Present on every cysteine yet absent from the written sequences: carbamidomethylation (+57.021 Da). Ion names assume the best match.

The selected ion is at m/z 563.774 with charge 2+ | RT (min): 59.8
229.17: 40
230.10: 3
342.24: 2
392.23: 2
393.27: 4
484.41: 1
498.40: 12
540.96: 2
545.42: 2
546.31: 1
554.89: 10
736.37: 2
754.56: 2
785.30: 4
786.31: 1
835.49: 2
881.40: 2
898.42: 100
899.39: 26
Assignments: y2+ at 229.17, y3+ at 342.24, b7+ at 785.30, b7++ at 393.27, b8+ at 898.42, b9++ at 498.40, b8-NH3+ at 881.40, prec-H2O++ at 554.89, b7+ isotope at 786.31, b8+ isotope at 899.39
Match: CMVGHEALPL (99%)
Chemical formula: C48H79N13O14S2 | Calculated monoisotopic mass: 1125.5311 Da | Bond coverage: 3 of 9 | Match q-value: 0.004 | Neutral mass: 1125.533 Da | Specificity: one end was not made by the enzyme | Residues the ladder does not order: C1-A7

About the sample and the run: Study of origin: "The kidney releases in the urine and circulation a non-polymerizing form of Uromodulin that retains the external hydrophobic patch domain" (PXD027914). Organism(s): Homo sapiens. Recorded for this sample: method: Orbitrap Fusion Lumos, chymotrypsin digest, CID. The protease used was chymotrypsin. Tandem mass spectra were obtained by CID. Fragments were measured at unit resolution, so match them within 0.5 m/z.